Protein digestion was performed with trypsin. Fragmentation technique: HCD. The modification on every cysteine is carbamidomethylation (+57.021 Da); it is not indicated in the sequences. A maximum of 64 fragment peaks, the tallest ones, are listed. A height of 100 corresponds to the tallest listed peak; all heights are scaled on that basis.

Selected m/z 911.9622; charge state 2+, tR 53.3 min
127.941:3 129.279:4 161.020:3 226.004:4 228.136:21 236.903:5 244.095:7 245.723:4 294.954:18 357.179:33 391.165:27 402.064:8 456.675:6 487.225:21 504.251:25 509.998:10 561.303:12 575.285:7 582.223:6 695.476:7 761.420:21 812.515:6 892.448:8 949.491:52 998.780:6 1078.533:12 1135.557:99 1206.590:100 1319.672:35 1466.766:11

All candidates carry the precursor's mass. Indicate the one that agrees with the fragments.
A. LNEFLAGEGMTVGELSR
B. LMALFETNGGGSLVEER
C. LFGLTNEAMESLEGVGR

Option A.

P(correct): 99%
Peak identities: 1206.59 -> y12 | 1135.56 -> y11 | 949.49 -> y9 | 1319.67 -> y13 | 357.18 -> b3 | 391.17 -> int NEF | 504.25 -> b4 | 761.42 -> y7 | 487.23 -> b4-NH3 | 228.14 -> b2 | 561.30 -> y5 | 1078.53 -> y10 | 244.10 -> int NE